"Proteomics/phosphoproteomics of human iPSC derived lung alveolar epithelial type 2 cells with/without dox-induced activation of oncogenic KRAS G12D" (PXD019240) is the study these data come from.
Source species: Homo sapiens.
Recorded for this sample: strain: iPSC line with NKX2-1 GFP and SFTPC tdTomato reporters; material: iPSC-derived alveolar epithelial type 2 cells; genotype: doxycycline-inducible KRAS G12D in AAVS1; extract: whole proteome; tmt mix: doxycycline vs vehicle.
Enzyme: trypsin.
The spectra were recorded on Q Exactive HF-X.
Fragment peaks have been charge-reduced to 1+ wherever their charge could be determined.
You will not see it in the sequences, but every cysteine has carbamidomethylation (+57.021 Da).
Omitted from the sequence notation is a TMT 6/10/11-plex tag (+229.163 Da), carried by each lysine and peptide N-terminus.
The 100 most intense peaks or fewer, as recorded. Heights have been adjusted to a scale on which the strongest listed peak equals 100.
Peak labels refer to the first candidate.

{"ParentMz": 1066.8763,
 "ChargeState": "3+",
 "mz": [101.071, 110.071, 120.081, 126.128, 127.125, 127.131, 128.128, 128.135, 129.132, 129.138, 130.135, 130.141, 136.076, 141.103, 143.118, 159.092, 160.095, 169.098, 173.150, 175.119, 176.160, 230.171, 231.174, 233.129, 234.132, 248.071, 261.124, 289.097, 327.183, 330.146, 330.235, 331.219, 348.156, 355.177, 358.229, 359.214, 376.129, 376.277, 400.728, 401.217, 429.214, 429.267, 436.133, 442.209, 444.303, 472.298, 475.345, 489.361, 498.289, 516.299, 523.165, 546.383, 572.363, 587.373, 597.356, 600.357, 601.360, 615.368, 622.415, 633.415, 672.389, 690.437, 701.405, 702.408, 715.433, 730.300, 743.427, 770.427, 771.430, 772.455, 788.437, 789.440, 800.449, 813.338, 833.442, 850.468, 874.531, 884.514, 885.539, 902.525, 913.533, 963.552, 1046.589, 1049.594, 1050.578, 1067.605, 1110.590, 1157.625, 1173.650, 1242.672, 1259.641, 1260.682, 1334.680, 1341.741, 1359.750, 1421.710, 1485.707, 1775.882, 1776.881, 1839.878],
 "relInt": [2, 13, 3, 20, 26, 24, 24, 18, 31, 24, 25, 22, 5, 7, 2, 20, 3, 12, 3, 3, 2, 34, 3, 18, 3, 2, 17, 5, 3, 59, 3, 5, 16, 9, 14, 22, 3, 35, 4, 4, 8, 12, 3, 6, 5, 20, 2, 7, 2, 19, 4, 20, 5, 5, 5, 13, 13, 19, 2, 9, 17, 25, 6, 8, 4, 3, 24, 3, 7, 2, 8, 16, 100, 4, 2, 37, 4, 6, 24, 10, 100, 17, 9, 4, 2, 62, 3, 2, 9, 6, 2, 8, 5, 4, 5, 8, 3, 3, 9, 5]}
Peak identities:
ion	m/z
imm Q	101.071
reporter	126.128
reporter	127.125
reporter	127.131
reporter	128.128
reporter	128.135
reporter	129.132
reporter	129.138
reporter	130.135
reporter	130.141
imm Y	136.076
internal PA-28	141.103
imm W	159.092
imm W 13C	160.095
internal PA	169.098
tag ion	230.171
tag ion 13C	231.174
internal PY-28	233.129
internal PY-28 13C	234.132
internal SC	248.071
internal PY	261.124
internal CQ	289.097
internal PYS-18	330.146
a1	330.235
internal PYS	348.156
internal PAW	355.177
b1	358.229
internal SCQ	376.129
y1	376.277
b2	429.267
internal CQM(+15.99)	436.133
internal PAWS	442.209
y2	489.361
b3-18	498.289
b3	516.299
internal SCQM(+15.99)	523.165
y3	546.383
a4	587.373
b4-18	597.356
b4	615.368
y4	633.415
b5	672.389
y5	690.437
a6	715.433
internal PAWSCQ	730.300
b6	743.427
a7	772.455
b7	800.449
y6-17	833.442
y6	850.468
a8	885.539
b8	913.533
y7	963.552
y8-64	1046.589
y8	1110.590
b10	1173.650
b11-18	1242.672
b11	1260.682
y10-64	1334.680
b12-18	1341.741
b12	1359.750
y11-64	1421.710
y11	1485.707
y14-64	1775.882
y14	1839.878
Putative peptide: QASVGAGIPYSVPAWSCQM(+15.99)ICGSGLK
Match confidence: confident
Mods: oxidation on M19
Elemental formula: C134[13C]8H226N34[15N]2O41S3
Calculated monoisotopic mass: 3197.6077 Da
Error: -0.2 ppm
Share of listed intensity explained: 78%
Bonds covered: 20 of 25
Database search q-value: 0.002
Organism: Homo sapiens
Measured neutral mass: 3197.607 Da